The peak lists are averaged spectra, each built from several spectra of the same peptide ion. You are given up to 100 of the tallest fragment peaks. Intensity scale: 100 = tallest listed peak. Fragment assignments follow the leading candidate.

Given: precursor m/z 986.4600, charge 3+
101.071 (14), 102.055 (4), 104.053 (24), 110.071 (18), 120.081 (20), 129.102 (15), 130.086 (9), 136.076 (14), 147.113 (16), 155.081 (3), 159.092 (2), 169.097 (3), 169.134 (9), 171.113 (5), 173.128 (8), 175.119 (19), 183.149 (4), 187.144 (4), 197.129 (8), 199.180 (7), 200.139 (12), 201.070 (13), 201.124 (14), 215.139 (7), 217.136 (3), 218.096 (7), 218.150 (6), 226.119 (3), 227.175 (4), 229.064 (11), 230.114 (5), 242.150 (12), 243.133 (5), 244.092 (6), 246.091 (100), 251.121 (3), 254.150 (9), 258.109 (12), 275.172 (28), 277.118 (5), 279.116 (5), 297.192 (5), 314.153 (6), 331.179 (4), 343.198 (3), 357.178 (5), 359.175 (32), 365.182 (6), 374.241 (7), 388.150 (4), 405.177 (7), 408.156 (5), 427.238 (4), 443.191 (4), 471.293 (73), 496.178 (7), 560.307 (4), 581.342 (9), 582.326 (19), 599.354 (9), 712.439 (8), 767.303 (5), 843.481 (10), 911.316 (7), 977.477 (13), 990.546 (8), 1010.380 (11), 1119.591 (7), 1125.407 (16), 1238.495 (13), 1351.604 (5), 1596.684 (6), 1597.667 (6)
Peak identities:
147.113	y1 +K
218.150	y2 +A
275.172	y3 +G
374.241	y4 +V
471.293	y5 +P
599.354	y6 +Q
712.439	y7 +I
843.481	y8 +M
990.546	y9 +F
1119.591	y10 +E
246.091	b2 +MN
359.175	b3 +I
129.102	y1-H2O
130.086	y1-NH3
200.139	y2-H2O
201.124	y2-NH3
582.326	y6-NH3
229.064	b2-NH3
218.096	a2
331.179	a3
169.134	PV-CO internal
197.129	PV internal
199.180	II-CO internal
226.119	QP internal
227.175	II internal
230.114	QE-CO internal
242.150	IQ internal
244.092	GGE internal
251.121	FM-CO internal
254.150	PVG internal
258.109	QE internal
277.118	EF internal
279.116	FM internal
357.178	DIQ internal
405.177	QEF internal
408.156	EFM internal
101.071	Imm-Q
102.055	Imm-E
104.053	Imm-M
110.071	Imm-H
120.081	Imm-F
Candidate: MNIIN(+0.98)GGEHADN(+0.98)N(+0.98)VDIQEFMIQPVGAK
Match confidence: 0.99
Other possibilities: none
Modifications: deamidation on N5, deamidation on N12 and deamidation on N13; Explained intensity: 72%; Bond coverage: 12 of 26; Protein match: Enolase (eno, P0A6P9); Location: 151-177; Order not fixed by the main ion series: M1-N2, I4-Q17

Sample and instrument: The biological material was derived from Escherichia coli. Fragmented using HCD.